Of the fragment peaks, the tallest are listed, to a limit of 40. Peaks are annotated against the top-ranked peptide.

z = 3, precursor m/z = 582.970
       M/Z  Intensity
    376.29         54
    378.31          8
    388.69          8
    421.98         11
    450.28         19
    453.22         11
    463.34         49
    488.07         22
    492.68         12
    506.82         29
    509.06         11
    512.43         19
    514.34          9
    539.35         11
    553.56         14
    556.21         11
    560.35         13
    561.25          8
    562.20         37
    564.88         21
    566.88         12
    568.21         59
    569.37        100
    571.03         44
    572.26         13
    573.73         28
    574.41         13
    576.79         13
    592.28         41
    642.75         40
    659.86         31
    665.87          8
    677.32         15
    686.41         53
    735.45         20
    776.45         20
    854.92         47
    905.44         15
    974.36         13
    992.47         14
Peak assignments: 376.29 (y(1) +K(tmt)), 463.34 (y(2) +S), 592.28 (y(3) +E), 378.31 (y(4)++ +Y), 421.98 (y(5)++ +S), 571.03 (y(8)++ +AVE), 677.32 (b(4)), 776.45 (b(5) +V), 388.69 (b(5)++), 905.44 (b(6) +E), 453.22 (b(6)++), 992.47 (b(7) +S), 642.75 (b(9)++ +YE), 686.41 (b(10)++ +S), 569.37 (b(8)-H2O++)
Ranked matches:
1. (tmt)-NDFAVESYESK(tmt) (high)
Mods: a TMT 6/10/11-plex tag on the N-terminus and a TMT 6/10/11-plex tag on K11; Explained intensity: 49%; Bond coverage: 8 of 10; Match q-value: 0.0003; Measured neutral mass: 1745.888 Da

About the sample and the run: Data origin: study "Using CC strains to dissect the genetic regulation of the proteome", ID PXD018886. Source species: Mus musculus. Sample conditions: material: liver; strain: Collaborative Cross inbred strains (mixed); mixed: 10 Collaborative Cross mice of both sexes plus pooled reference channel. Enzymatic digestion was performed using trypsin. The instrument was Orbitrap Fusion Lumos, and the fragmentation method was CID. Fragment masses are of low resolution, good to about 0.5 m/z.